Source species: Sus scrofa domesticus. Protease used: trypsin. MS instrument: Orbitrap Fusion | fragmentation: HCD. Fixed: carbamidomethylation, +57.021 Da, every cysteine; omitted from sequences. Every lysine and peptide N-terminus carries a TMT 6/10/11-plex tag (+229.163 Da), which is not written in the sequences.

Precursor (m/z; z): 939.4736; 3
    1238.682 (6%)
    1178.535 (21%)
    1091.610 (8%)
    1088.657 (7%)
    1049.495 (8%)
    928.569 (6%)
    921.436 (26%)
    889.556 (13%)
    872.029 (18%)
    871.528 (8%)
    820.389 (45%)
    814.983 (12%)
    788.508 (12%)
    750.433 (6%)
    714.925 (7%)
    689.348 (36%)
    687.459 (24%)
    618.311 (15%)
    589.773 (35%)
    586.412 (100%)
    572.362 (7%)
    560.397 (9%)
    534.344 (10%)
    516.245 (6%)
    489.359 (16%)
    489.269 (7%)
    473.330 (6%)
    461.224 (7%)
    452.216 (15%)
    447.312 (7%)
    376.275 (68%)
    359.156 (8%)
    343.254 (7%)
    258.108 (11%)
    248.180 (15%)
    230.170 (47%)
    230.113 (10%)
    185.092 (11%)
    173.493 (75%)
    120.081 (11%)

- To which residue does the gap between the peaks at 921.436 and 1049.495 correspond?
  gap=128.059; residue=glutamine (Q); residue mass=128.059

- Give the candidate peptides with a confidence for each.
  #1 MQEAMTQEVSDVFSDTTTPIK - secure

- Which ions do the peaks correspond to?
  120.081 (Imm-F), 230.113 (int(TQ)), 230.170 (cleaved tag), 258.108 (int(QE)), 359.156 (int(TQE)), 376.275 (y1), 489.269 (b2), 489.359 (y2), 586.412 (y3), 618.311 (b3), 687.459 (y4), 689.348 (b4), 788.508 (y5), 820.389 (b5), 889.556 (y6), 921.436 (b6), 1049.495 (b7), 1091.610 (y8), 1178.535 (b8), 1238.682 (y9)

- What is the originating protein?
  Vinculin (VCL, P26234), residues 588 to 608 (not unique: other genes encoding it, 4).